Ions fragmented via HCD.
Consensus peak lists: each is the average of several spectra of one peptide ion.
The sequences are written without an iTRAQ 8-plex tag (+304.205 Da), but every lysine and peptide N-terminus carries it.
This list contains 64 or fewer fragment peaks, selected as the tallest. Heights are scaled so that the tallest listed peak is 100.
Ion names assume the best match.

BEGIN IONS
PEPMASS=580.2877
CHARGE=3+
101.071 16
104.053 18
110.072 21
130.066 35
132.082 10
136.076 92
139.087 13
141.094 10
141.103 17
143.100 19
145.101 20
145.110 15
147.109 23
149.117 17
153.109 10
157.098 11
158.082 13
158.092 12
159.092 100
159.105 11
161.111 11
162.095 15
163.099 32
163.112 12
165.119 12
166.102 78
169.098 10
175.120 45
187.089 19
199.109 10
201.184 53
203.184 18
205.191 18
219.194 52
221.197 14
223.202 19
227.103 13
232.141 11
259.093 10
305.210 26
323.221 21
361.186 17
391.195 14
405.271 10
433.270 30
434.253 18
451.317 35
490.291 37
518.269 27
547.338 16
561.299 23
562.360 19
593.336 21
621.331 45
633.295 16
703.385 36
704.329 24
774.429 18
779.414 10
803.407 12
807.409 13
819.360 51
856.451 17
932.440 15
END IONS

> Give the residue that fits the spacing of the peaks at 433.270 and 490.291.
It works out to 57.021, which fits glycine (G) (residue mass 57.021).

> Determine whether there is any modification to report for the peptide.
Yes, record deamidation on N6.

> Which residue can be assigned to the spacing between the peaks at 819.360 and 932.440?
Measured gap 113.080 versus residue mass 113.084: a match to leucine or isoleucine (L/I).

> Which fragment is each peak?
{"y1": 175.120, "y4": 518.269, "y5": 633.295, "y6": 704.329, "y7": 819.360, "y8": 932.440, "b1": 433.270, "b2": 490.291, "b3": 621.331, "b4": 807.409, "y1-NH3": 158.092, "a1": 405.271, "a3": 593.336, "a4": 779.414, "immonium Q": 101.071, "immonium M": 104.053, "immonium W": 159.092, "tag ion": 305.210}

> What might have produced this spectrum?
QGMWLN[+0.9840]ADQQSR, probability 99%

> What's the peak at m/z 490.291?
The peak at m/z 490.291 is b2: the first 2 residues (QG), charge 1+.